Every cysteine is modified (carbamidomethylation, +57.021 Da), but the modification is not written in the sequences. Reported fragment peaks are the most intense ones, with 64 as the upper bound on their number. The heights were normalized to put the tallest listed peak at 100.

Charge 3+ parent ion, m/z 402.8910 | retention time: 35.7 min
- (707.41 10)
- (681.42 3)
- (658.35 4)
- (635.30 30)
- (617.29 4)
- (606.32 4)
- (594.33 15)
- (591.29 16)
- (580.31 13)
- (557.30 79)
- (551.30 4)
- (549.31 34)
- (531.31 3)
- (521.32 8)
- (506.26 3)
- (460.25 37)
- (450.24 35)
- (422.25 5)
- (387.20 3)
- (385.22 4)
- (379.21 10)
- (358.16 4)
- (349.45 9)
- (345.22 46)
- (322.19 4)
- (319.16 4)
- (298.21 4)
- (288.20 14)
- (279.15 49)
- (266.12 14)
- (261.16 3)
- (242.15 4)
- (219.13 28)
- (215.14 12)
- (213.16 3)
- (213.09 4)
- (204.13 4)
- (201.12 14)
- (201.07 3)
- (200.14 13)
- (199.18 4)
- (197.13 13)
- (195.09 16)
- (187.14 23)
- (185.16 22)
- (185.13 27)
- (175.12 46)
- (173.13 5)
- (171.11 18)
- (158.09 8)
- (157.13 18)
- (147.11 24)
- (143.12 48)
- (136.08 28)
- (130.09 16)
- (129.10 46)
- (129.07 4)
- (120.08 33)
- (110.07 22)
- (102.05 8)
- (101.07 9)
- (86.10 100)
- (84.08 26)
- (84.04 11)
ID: GHALAVTPDGLR (almost certain)
Precursor error: -0.4 ppm
Matched intensity: 59%
Bond coverage: 10 of 11
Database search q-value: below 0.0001
Protein match: ATP-dependent RNA helicase (100122509, A0A7M7H922)
Protein positions: 97-108
Taxon: Nasonia vitripennis
Measured neutral mass: 1205.651 Da
Fragment annotation:
ion	m/z
imm L/I	86.10
y5	557.30
y5^2	279.15
internal AV-CO	143.12
y3	345.22
y1	175.12
y4	460.25
b5	450.24
b6	549.31
internal AL	185.13
imm H	110.07
internal AL-CO	157.13
internal AV	171.11
b2	195.09
internal VT	201.12
b3	266.12
y2	288.20
b4	379.21
y1-NH3	158.09
a6	521.32
a5	422.25
internal VT-CO	173.13
internal PD	213.09
y6	658.35
internal HAL	322.19

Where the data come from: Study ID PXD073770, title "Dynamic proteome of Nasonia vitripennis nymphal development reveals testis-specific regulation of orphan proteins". The sample was taken from Nasonia vitripennis. The protein sample was treated with trypsin for digestion. The instrument used was Q Exactive HF.